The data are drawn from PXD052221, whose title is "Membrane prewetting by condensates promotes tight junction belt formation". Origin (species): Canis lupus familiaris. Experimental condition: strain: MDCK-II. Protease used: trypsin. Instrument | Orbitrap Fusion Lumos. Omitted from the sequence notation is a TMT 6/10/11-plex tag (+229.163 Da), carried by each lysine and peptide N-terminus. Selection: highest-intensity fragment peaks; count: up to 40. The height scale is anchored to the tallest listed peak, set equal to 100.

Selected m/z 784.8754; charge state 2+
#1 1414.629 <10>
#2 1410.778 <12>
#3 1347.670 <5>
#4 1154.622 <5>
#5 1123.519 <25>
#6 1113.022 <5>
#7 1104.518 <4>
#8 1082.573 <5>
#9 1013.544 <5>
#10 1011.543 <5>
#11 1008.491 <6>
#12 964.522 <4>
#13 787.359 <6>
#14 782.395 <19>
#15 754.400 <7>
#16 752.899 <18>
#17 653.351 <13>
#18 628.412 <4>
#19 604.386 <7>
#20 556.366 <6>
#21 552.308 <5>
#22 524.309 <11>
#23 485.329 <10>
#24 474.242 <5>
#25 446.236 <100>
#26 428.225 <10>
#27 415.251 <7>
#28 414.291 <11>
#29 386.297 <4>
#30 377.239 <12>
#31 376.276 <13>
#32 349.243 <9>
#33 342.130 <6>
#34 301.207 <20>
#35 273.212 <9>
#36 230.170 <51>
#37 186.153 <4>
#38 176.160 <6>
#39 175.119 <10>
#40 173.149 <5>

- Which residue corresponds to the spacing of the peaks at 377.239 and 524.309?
  The gap equals 147.070 and corresponds to phenylalanine (F), which has a residue mass of 147.068.

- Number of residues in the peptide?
  Peptide length = 11 residues.

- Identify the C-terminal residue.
  That is arginine (R).

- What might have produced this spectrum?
  FFEEPEDPSSR - secure, 99%

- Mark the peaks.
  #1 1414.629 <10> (?)
#2 1410.778 <12> (?)
#3 1347.670 <5> (?)
#4 1154.622 <5> (?)
#5 1123.519 <25> (b7)
#6 1113.022 <5> (?)
#7 1104.518 <4> (?)
#8 1082.573 <5> (?)
#9 1013.544 <5> (?)
#10 1011.543 <5> (?)
#11 1008.491 <6> (b6)
#12 964.522 <4> (?)
#13 787.359 <6> (y7)
#14 782.395 <19> (b4)
#15 754.400 <7> (a4)
#16 752.899 <18> (?)
#17 653.351 <13> (b3)
#18 628.412 <4> (?)
#19 604.386 <7> (?)
#20 556.366 <6> (?)
#21 552.308 <5> (?)
#22 524.309 <11> (b2)
#23 485.329 <10> (?)
#24 474.242 <5> (?)
#25 446.236 <100> (y4)
#26 428.225 <10> (y4-H2O)
#27 415.251 <7> (?)
#28 414.291 <11> (?)
#29 386.297 <4> (?)
#30 377.239 <12> (b1)
#31 376.276 <13> (?)
#32 349.243 <9> (a1)
#33 342.130 <6> (internal-PED)
#34 301.207 <20> (?)
#35 273.212 <9> (?)
#36 230.170 <51> (intact tag)
#37 186.153 <4> (?)
#38 176.160 <6> (?)
#39 175.119 <10> (y1)
#40 173.149 <5> (?)

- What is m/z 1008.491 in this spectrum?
  It is b6 at m/z 1008.491: the first 6 residues (FFEEPE), charge 1+.